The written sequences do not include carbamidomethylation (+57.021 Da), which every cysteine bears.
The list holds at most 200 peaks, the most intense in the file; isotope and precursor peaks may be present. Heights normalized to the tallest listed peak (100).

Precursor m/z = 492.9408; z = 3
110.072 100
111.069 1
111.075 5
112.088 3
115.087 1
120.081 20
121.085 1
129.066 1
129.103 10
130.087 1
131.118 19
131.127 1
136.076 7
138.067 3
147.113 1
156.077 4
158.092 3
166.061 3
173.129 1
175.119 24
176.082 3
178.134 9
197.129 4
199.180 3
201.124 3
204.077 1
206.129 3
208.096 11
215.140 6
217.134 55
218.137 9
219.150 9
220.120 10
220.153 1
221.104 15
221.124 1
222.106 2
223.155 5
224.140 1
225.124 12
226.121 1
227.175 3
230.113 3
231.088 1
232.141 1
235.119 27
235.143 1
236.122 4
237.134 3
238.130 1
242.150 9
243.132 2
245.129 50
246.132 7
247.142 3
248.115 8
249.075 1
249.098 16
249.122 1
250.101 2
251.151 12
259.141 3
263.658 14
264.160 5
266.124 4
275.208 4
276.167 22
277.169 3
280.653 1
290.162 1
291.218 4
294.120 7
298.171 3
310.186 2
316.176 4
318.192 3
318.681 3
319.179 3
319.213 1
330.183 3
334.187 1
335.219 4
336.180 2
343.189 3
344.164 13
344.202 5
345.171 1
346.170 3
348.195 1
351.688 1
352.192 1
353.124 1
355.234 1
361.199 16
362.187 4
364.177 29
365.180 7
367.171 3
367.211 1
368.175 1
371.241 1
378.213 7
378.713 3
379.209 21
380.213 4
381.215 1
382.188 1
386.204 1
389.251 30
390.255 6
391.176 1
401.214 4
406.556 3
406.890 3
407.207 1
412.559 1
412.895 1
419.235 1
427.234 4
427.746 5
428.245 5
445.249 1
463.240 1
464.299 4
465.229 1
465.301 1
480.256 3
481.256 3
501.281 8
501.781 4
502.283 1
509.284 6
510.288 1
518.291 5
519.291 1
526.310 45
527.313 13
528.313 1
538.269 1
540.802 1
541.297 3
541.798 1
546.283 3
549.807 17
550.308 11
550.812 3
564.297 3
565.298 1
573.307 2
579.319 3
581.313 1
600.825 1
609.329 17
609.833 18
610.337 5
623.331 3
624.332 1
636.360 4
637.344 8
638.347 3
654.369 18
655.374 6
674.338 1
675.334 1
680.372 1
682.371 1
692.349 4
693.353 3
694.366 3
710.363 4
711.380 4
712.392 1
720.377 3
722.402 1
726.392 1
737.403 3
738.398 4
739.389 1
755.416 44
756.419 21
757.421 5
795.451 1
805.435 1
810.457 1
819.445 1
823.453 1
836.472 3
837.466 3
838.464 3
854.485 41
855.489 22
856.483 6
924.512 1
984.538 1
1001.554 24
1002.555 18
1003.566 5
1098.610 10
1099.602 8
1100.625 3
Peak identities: {"175.119": "y1 +R", "276.167": "y2 +T", "389.251": "y3 +L", "526.310": "y4 +H", "263.658": "y4(2+)", "654.369": "y5 +Q", "755.416": "y6 +T", "378.213": "y6(2+)", "854.485": "y7 +V", "427.746": "y7(2+)", "1001.554": "y8 +F", "501.281": "y8(2+)", "1098.610": "y9 +P", "549.807": "y9(2+)", "412.559": "y10(3+) +H", "682.371": "y11(2+) +Q", "242.150": "b2 +LQ", "379.209": "b3 +H", "623.331": "b5 +PF", "722.402": "b6 +V", "823.453": "b7 +T", "158.092": "y1-17", "259.141": "y2-17", "371.241": "y3-18", "509.284": "y4-17", "636.360": "y5-18", "637.344": "y5-17", "318.681": "y5-18(2+)", "737.403": "y6-18", "836.472": "y7-18", "419.235": "y7-17(2+)", "540.802": "y9-18(2+)", "541.297": "y9-17(2+)", "609.329": "y10-18(2+)", "224.140": "b2-18", "225.124": "b2-17", "361.199": "b3-18", "805.435": "b7-18", "795.451": "a7", "173.129": "VT-28 internal", "197.129": "LT-18 internal", "201.124": "VT internal", "215.140": "LT internal", "217.134": "PF-28 internal", "219.150": "FV-28 internal", "223.155": "HL-28 internal", "230.113": "TQ internal", "235.119": "HP internal", "238.130": "QH-28 internal", "245.129": "PF internal", "247.142": "FV internal", "251.151": "HL internal", "266.124": "QH internal", "330.183": "FVT-18 internal", "348.195": "FVT internal", "367.171": "TQH internal", "382.188": "HPF internal", "480.256": "TQHL internal", "481.256": "HPFV internal", "573.307": "PFVTQ internal", "710.363": "PFVTQH internal", "110.072": "H immonium", "112.088": "R-17 immonium", "120.081": "F immonium", "111.075": "H immonium 13C", "121.085": "F immonium 13C", "218.137": "PF-28 internal 13C", "220.153": "FV-28 internal 13C", "236.122": "HP internal 13C", "246.132": "PF internal 13C", "264.160": "y4(2+) 13C", "277.169": "y2 13C", "368.175": "TQH internal 13C", "378.713": "y6(2+) 13C", "380.213": "b3 13C", "381.215": "b3 13C2", "390.255": "y3 13C", "412.895": "y10(3+) 13C", "428.245": "y7(2+) 13C", "501.781": "y8(2+) 13C", "502.283": "y8(2+) 13C2", "510.288": "y4-17 13C", "527.313": "y4 13C", "528.313": "y4 13C2", "541.798": "y9-17(2+) 13C", "550.308": "y9(2+) 13C", "550.812": "y9(2+) 13C2", "609.833": "y10-18(2+) 13C", "610.337": "y10-18(2+) 13C2", "624.332": "b5 13C", "638.347": "y5-17 13C", "655.374": "y5 13C", "756.419": "y6 13C", "757.421": "y6 13C2", "855.489": "y7 13C", "1002.555": "y8 13C", "1003.566": "y8 13C2"}
Peptide: LQHPFVTQHLTR [confident]
Modified residues: none
Chemical formula: C67H105N21O17
Precursor mass error: +0.6 ppm
Intensity explained: 73%
Protein match: Mitogen-activated protein kinase kinase kinase kinase 3 (MAP4K3, Q8IVH8)
Precursor neutral mass: 1475.801 Da
Residues the ladder does not order: none

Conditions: Material from Homo sapiens was analysed. The fragmentation method was HCD.